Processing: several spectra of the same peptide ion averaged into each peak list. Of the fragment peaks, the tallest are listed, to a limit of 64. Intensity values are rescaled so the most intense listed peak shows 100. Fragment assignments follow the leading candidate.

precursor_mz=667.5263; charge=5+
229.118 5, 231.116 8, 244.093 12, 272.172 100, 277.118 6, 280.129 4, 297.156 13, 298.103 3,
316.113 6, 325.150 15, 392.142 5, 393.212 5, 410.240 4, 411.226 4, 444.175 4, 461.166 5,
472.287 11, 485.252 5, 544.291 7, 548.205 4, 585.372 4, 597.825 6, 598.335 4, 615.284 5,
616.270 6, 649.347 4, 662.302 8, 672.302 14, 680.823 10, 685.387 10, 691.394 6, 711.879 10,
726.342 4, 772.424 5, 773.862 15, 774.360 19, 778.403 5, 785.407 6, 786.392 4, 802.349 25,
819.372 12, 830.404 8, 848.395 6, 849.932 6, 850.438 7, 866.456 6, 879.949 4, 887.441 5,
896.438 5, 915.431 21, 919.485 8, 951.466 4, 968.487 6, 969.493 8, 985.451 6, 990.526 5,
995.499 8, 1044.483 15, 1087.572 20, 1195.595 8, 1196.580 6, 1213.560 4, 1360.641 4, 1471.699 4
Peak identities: 272.172 [y2 +PR], 615.284 [y5 +NND], 672.302 [y6 +G], 819.372 [y7 +F], 1044.483 [y9 +PQ], 597.825 [b11^2], 711.879 [b13^2 +ID], 785.407 [b14^2 +F], 849.932 [b15^2 +E], 802.349 [y7-NH3], 411.226 [b7-NH3^2], 298.103 [internal EGE-H2O], 316.113 [internal EGE], 392.142 [internal DFE], 726.342 [internal PIRDED], 598.335 [b11^2 isotope], 850.438 [b15^2 isotope]
ID: VKPIRDEDGLAIDFEIEGEYPQFGNNDPR
How sure: 0.90
PTMs: none
Calculated mass: 3332.5949 Da
Cleavages seen: 9 of 28
Source protein: Formate acetyltransferase 1 (pflB, P09373)
Order not shown by the fragments: V1-A11, I12-D13, I16-Y20, P21-Q22, N25-D27, P28-R29

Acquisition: Sample source (organism): Escherichia coli. Precursor fragmentation: HCD.